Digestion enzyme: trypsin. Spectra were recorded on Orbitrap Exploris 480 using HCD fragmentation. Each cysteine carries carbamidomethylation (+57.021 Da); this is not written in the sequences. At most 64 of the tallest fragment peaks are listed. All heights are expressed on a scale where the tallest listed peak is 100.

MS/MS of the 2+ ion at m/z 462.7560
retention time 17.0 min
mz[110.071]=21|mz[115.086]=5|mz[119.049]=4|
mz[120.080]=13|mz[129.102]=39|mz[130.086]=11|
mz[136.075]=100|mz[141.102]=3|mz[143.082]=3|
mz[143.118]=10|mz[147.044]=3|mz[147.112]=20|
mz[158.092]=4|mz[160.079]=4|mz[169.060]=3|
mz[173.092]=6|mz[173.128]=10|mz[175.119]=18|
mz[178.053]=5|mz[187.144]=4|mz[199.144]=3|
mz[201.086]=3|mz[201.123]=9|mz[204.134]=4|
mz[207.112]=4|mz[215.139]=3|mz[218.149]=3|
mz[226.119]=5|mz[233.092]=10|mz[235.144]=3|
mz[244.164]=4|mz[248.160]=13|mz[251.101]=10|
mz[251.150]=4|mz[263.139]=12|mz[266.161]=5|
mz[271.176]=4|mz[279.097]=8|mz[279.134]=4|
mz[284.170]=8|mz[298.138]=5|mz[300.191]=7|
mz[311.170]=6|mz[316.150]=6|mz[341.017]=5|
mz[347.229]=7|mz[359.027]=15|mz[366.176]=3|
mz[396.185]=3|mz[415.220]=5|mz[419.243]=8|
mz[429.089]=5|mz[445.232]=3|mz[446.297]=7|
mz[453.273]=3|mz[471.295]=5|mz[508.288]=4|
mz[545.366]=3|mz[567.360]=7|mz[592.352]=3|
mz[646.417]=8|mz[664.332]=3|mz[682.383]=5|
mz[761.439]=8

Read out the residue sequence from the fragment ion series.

Precursor neutral mass is 923.497 Da (m/z 462.7560, charge state 2+).

The y series is read from the C-terminus and starts from water plus a proton (19.018):
y1 147.112: +128.094 = K
y2 248.160: +101.048 = T
y3 347.229: +99.069 = V
y4 446.297: +99.068 = V
y5 545.366: +99.069 = V
y6 646.417: +101.051 = T
y7 761.439: +115.022 = D
Going from the last y ion to the whole peptide (MH+): 163.07 = Y

The assignment is YDTVVVTK, and calculation gives its mass as 923.496 Da.

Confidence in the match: 0.99
Annotated peaks: 129.102 (y1-H2O) | 130.086 (y1-NH3) | 136.075 (Y immonium) | 147.112 (y1) | 215.139 (y4-NH3++) | 248.160 (y2) | 251.101 (a2) | 279.097 (b2) | 298.138 (int. DTV-H2O) | 300.191 (int. TVV) | 316.150 (int. DTV) | 347.229 (y3) | 415.220 (int. DTVV) | 446.297 (y4) | 545.366 (y5) | 646.417 (y6) | 761.439 (y7)